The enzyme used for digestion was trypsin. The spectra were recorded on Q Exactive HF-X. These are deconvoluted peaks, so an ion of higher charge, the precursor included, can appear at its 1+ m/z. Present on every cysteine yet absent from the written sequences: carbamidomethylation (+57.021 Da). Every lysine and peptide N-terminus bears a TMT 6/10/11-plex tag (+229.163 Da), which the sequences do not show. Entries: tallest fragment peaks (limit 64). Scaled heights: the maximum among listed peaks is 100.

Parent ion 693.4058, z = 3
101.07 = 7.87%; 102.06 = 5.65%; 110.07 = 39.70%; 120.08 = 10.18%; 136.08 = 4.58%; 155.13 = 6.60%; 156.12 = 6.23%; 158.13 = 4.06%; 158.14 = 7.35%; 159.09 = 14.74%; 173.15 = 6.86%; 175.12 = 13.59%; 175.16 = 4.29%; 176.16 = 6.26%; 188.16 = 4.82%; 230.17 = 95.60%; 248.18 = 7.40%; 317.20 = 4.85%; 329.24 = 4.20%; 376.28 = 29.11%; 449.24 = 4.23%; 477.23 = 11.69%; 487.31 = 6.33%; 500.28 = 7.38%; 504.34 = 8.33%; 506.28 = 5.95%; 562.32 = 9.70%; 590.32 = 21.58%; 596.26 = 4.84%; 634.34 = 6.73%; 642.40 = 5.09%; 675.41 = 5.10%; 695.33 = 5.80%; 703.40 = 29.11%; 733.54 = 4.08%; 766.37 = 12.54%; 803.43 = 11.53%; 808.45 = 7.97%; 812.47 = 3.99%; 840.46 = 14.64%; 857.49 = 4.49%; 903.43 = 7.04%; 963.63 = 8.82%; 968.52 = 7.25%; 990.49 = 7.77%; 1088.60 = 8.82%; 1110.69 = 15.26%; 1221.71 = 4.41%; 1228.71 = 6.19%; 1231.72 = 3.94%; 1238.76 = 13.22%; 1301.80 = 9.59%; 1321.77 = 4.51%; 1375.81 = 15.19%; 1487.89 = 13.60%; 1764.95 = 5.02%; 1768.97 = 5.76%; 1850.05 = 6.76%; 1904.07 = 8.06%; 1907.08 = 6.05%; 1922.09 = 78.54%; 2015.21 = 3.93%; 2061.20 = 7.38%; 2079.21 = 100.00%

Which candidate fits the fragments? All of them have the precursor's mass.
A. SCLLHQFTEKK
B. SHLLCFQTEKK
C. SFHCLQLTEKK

A, sequence SCLLHQFTEKK.

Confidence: 99%
Matched peaks:
  101.07 immonium Q
  102.06 immonium E
  110.07 immonium H
  120.08 immonium F
  230.17 intact tag
  317.20 b1+
  376.28 y1+
  449.24 a2+
  477.23 b2+
  562.32 a3+
  590.32 b3+
  675.41 a4+
  703.40 b4+
  733.54 y2+
  812.47 a5+
  840.46 b5+
  963.63 y4+
  968.52 b6+
  1110.69 y5+
  1238.76 y6+
  1375.81 y7+